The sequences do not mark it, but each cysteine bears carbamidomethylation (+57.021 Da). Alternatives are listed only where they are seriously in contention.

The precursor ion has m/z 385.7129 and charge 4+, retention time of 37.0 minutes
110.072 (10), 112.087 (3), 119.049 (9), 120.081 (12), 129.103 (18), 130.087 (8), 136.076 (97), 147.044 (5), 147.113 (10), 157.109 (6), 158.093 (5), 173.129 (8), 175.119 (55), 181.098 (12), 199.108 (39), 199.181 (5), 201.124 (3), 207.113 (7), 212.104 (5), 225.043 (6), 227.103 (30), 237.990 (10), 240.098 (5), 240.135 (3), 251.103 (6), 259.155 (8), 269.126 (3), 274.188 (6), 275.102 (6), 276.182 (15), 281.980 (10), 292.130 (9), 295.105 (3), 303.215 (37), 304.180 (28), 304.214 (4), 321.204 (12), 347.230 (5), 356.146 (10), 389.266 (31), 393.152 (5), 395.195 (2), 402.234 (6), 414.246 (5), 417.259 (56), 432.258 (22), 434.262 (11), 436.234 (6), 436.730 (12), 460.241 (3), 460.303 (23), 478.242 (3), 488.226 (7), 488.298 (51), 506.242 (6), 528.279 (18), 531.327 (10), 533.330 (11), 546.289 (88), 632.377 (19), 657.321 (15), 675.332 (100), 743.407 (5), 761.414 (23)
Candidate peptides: {"RFIAYQETVEKR": "near certain"}
Molecular formula: C69H110N20O20; Share of listed intensity explained: 59%; Backbone bonds with an ion: 9 of 11; Protein's organism: Homo sapiens
What each peak is: 175.119 (y_1) | 303.215 (y_2) | 432.258 (y_3) | 531.327 (y_4) | 632.377 (y_5) | 761.414 (y_6) | 304.180 (b_2) | 417.259 (b_3) | 488.298 (b_4) | 157.109 (y_1-H2O) | 158.093 (y_1-NH3) | 414.246 (y_3-H2O) | 743.407 (y_6-H2O) | 436.234 (y_7-H2O^2) | 436.730 (y_7-NH3^2) | 546.289 (b_9-NH3^2) | 276.182 (a_2) | 389.266 (a_3) | 460.303 (a_4) | 173.129 (int. TV-CO) | 201.124 (int. TV) | 292.130 (int. YQ) | 112.087 (imm(R-NH3)) | 120.081 (imm(F)) | 136.076 (imm(Y))

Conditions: This sample is of Homo sapiens origin. The protein sample was treated with trypsin for digestion. Frag. method: HCD.